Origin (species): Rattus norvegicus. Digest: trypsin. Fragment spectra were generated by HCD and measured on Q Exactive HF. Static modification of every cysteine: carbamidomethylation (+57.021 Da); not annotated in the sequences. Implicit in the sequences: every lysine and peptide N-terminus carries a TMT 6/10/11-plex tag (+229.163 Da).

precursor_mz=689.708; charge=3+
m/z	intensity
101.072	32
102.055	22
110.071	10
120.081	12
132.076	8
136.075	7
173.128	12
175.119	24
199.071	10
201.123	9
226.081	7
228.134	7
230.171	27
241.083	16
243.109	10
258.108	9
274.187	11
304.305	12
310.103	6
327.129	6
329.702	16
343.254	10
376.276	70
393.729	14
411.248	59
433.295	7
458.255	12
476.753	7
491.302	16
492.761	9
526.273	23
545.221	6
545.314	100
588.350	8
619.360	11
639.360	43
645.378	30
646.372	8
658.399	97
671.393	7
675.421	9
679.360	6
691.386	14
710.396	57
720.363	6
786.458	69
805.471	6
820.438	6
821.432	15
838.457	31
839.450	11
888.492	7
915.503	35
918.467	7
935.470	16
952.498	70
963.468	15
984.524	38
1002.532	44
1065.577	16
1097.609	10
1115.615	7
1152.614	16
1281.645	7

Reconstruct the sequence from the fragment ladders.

The uncharged mass of the precursor at m/z 689.708 (3+) is 2066.102 Da.

Beginning at water plus a proton (19.018), read the y ions from the C-terminus:
y1 175.119: +156.101 = R
y2 274.187: +99.068 = V
y3 411.248: +137.061 = H
y4 526.273: +115.025 = D
y5 639.360: +113.087 = L/I
y6 710.396: +71.036 = A
y7 838.457: +128.061 = Q
y8 952.498: +114.041 = N
y9 1065.577: +113.079 = L/I
y10 1152.614: +87.037 = S
y11 1281.645: +129.031 = E
Last y -> MH+ (whole peptide): 785.46 = a gap, not read here

Take a proton (1.007) as the start and read the b series from the N-terminus:
b1 343.254: +342.247 = L/I with the terminal +229.16
b3 545.314: +202.060 = a gap (could be A + M, or D + S, in either order)
b4 658.399: +113.085 = L/I
b5 786.458: +128.059 = Q
b6 915.503: +129.045 = E
b7 1002.532: +87.029 = S
b8 1115.615: +113.083 = L/I

Reading, N- to C-terminus: L<gap 202.060>LQESLNQALDHVR (unresolved stretches are given as masses). L stands for leucine or isoleucine, which have the same mass.

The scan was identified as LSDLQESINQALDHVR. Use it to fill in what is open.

SD accounts for the 202.060 gap (calc. 202.059).
Calculated mass 2066.096 Da; observed 2066.102 Da.

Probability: 99%
Annotation:
101.072,immonium Q
102.055,immonium E
110.071,immonium H
173.128,internal SI-CO
175.119,y1
201.123,internal SI
228.134,internal IN
230.171,tag ion
243.109,internal NQ
258.108,internal QE
274.187,y2
343.254,b1
411.248,y3
476.753,y8²⁺
526.273,y4
545.314,b3
639.360,y5
658.399,b4
710.396,y6
786.458,b5
820.438,y7-H2O
821.432,y7-NH3
838.457,y7
915.503,b6
935.470,y8-NH3
952.498,y8
984.524,b7-H2O
1002.532,b7
1065.577,y9
1097.609,b8-H2O
1115.615,b8
1152.614,y10
1281.645,y11